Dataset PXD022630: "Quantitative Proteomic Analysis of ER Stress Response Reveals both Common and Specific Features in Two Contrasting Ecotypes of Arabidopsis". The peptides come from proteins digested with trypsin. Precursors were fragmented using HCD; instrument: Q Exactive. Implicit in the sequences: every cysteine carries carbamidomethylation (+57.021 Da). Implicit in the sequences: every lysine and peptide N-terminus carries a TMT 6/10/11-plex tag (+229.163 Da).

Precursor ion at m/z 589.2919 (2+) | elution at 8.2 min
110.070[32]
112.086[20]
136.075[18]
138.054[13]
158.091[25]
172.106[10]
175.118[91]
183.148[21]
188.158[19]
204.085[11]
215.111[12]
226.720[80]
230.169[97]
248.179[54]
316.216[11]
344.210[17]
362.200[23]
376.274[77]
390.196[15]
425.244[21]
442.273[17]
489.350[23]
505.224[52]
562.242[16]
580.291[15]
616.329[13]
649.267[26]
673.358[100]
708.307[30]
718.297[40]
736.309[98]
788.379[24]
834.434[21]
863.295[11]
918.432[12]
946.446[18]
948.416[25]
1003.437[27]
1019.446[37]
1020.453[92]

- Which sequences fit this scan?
  CDGSSPLGR
Posterior probability: 99%
Alternative assignments: none in contention

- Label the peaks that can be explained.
  y7 (673.358); b5 (736.309); intact tag (230.169); y1 (175.118); b2 (505.224); b5-H2O (718.297); a5 (708.307); b4 (649.267); y1-NH3 (158.091); y8 (788.379); a1 (362.200); y4-NH3 (425.244); immonium R-NH3 (112.086); b7 (946.446); y4 (442.273); b3 (562.242); precursor-H2O^2 (580.291); b1 (390.196); y6 (616.329); y2-NH3 (215.111)

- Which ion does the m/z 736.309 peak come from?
  m/z 736.309 corresponds to b5, i.e. the first 5 residues (CDGSS), charge 1+.